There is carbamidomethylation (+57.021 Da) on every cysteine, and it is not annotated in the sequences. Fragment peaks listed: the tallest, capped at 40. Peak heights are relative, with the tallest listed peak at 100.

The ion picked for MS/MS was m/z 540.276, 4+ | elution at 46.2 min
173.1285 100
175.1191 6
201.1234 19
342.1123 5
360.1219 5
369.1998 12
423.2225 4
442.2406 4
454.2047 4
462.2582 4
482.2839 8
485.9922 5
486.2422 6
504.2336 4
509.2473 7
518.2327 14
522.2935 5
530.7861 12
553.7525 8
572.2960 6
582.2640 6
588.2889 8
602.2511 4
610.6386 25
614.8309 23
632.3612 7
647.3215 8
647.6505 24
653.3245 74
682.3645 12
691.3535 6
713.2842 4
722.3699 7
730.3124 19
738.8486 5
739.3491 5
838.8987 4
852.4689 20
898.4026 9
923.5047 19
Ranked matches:
* SLQDASRGDPAHAGLAELGHR	99%
Elemental formula: C89H144N32O31; Calculated mass: 2157.0675 Da; Cleavages seen: 11 of 20; Species: Homo sapiens; Observed mass: 2157.075 Da
Identified fragments: 175.1191 [y1]; 369.1998 [y3]; 482.2839 [y4]; 682.3645 [y6]; 852.4689 [y8]; 923.5047 [y9]; 462.2582 [y9(2+)]; 530.7861 [y10(2+)]; 614.8309 [y12(2+)]; 572.2960 [y17(3+)]; 610.6386 [y18(3+)]; 653.3245 [y19(3+)]; 201.1234 [b2]; 838.8987 [b17(2+)]; 173.1285 [a2]

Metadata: Species sampled: Homo sapiens. The sample: strain: U2OS; extract: His10-SUMO-2 conjugate purification (denaturing). Proteolysis was carried out with trypsin. The fragments were produced by HCD.